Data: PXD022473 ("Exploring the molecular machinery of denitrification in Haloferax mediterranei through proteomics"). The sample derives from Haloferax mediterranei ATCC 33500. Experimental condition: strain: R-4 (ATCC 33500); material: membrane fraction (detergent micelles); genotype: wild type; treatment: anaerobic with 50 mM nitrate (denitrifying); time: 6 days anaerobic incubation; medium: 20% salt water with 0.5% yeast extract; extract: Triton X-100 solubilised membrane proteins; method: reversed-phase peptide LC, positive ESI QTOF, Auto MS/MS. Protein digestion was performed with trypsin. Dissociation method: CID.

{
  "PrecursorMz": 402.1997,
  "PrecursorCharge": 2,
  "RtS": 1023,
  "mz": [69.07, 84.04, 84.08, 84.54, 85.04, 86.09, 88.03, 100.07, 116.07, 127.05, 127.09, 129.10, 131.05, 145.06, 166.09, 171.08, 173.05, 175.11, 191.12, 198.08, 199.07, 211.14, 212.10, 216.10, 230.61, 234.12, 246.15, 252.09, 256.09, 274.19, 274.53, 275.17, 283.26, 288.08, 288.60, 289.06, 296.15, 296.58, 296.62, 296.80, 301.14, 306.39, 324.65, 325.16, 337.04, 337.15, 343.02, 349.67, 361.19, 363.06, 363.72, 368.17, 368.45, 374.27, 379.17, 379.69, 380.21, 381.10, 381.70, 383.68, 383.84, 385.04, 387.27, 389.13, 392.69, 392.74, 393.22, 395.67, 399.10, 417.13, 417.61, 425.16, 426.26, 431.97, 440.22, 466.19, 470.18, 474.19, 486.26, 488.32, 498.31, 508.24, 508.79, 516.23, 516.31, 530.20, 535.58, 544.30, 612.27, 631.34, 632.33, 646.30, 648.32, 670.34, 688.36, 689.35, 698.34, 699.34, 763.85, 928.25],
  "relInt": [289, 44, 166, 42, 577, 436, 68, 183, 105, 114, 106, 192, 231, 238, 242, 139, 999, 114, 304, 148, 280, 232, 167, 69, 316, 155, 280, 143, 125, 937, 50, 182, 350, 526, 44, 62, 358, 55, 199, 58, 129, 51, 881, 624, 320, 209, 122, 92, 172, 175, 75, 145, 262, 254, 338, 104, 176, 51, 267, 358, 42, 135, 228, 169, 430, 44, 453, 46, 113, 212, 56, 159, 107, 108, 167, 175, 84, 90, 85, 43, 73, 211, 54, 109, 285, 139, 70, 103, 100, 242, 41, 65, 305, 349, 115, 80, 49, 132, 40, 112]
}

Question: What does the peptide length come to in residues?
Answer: Residues: 7.

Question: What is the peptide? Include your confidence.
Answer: DGDEIVR, high, 95%

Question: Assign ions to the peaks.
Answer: 84.04 imm E-H2O; 86.09 imm L/I; 145.06 a(2); 173.05 b(2); 274.19 y(2); 288.08 b(3); 387.27 y(3); 389.13 a(4); 417.13 b(4); 498.31 y(4)-H2O; 516.31 y(4); 530.20 b(5); 631.34 y(5); 670.34 y(6)-H2O; 688.36 y(6)